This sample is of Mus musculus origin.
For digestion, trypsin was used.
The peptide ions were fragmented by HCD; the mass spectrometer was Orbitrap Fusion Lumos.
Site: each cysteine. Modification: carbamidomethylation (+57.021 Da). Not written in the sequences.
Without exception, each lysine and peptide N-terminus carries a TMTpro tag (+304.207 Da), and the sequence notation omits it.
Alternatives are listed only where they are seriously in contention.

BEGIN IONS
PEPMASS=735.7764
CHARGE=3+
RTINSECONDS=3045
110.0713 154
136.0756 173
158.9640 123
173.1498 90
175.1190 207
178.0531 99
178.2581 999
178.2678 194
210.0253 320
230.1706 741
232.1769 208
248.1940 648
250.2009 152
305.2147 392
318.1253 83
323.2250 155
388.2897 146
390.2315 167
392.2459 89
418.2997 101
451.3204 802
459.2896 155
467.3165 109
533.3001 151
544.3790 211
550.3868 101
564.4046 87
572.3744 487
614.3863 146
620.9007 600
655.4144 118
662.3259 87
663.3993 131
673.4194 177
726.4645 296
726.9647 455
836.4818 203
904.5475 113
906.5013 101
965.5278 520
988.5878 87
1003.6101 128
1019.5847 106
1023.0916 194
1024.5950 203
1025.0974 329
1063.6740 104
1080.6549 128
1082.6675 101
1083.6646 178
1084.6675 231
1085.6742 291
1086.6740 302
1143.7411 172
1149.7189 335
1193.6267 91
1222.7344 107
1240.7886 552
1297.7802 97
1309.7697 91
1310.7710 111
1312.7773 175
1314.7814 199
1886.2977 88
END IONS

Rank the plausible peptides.
1) PGITYEPPKYK, 0.99

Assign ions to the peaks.
451.32: y1, 614.39: y2, 1143.74: y4, 1240.79: y5, 620.90: y5²⁺, 459.29: b2, 572.37: b3, 673.42: b4, 836.48: b5, 965.53: b6, 655.41: b4-H2O, 544.38: a3, 136.08: immonium Y, 305.21: cleaved tag

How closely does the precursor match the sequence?
Error in ppm: +2.1 (calculated m/z 735.7748).